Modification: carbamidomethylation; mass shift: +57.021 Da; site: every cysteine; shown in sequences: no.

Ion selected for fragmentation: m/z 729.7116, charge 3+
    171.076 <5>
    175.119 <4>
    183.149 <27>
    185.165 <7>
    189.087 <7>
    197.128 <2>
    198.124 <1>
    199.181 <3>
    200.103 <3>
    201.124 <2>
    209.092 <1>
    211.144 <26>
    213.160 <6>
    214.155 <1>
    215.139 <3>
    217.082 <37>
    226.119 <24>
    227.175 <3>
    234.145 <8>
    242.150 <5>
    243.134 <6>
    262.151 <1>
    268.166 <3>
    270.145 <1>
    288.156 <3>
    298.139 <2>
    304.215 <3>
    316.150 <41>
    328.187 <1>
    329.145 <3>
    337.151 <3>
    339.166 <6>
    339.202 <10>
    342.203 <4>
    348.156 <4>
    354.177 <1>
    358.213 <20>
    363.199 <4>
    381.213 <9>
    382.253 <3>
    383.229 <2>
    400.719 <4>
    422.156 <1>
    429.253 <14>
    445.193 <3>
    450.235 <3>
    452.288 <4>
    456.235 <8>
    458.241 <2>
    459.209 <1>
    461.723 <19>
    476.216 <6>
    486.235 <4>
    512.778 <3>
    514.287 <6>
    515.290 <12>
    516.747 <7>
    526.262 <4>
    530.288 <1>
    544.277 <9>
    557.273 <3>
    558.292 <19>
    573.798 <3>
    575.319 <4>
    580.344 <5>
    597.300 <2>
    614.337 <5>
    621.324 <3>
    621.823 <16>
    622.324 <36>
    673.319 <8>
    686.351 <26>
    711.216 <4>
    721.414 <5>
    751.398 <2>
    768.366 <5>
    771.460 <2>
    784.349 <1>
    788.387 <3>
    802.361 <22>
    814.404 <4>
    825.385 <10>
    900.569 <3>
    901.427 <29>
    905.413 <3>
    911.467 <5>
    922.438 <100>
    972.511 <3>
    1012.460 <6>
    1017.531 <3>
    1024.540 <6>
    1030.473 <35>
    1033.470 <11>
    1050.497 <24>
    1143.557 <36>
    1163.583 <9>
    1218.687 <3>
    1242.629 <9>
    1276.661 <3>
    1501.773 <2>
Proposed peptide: [+26.0157]-ALFAEQPQLIQPGGNAYTSR
Estimated probability: 90%
Share of listed intensity explained: 43% | Bond coverage: 16 of 19 | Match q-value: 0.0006 | Protein: C-phycocyanin beta subunit (cpcB, Q54714) | Organism: Synechocystis sp.
Assigned peaks: y1 175.119, y2 262.151, y3 363.199, y4 526.262, y5 597.300, y7 768.366, y8 825.385, y9 922.438, y9++ 461.723, y10 1050.497, y11 1163.583, y12 1276.661, y14 1501.773, y14++ 751.398, b2 211.144, b3 358.213, b4 429.253, b5 558.292, b6 686.351, b8 911.467, b9 1024.540, y9-NH3 905.413, y10-NH3 1033.470, y10-H2O++ 516.747, a2 183.149, internal AEQ 329.145, internal PQL 339.202, internal FAE 348.156, internal QPQ 354.177, internal PQLI 452.288, internal FAEQ 476.216, internal PQLIQ 580.344

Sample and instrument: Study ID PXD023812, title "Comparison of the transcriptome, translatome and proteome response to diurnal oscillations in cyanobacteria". Sample origin: Synechocystis sp. PCC 6803 substr. GT-I. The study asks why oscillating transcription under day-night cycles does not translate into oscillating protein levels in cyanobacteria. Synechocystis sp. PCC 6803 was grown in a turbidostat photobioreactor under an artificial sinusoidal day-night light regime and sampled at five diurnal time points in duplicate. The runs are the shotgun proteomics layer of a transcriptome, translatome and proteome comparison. Recorded for this sample: strain: PCC 6803 substrain GT-I; material: cells; medium: BG-11; setting: turbidostat photobioreactor, artificial day-night light regime, 7% CO2. Digestion was done with trypsin. Note that the data were acquired on Q Exactive HF with HCD fragmentation.